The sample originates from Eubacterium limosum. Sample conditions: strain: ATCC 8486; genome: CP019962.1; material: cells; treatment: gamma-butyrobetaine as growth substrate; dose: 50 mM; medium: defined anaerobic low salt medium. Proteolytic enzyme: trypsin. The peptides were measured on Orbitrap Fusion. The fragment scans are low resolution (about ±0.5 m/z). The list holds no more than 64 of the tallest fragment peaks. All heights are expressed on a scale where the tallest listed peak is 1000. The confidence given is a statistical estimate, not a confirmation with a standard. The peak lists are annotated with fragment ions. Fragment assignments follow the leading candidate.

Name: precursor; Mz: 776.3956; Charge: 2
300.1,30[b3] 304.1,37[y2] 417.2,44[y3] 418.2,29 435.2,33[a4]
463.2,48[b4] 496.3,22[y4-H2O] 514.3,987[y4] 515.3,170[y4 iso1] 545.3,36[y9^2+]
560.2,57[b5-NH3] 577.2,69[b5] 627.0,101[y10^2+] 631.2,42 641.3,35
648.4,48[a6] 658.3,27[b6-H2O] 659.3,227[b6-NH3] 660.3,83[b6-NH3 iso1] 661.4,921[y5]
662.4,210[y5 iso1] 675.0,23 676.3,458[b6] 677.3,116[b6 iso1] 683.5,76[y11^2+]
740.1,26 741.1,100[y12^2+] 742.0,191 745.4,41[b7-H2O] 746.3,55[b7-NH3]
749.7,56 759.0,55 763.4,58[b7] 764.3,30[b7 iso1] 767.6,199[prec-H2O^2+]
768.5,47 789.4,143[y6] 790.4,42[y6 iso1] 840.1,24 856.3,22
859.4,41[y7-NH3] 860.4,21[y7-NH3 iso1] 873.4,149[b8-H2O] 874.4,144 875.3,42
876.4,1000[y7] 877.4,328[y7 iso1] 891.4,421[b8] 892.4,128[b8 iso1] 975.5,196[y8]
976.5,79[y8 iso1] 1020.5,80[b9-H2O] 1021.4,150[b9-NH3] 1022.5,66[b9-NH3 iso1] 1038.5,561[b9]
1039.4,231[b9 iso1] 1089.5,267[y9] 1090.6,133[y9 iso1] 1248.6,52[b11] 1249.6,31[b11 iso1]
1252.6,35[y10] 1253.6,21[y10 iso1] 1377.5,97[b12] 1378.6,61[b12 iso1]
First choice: ADLYNVSQFPIER - very high
Mods: none | Elemental formula: C70H106N18O22 | Calculated mass: 1550.7729 Da | Bonds covered: 12 of 12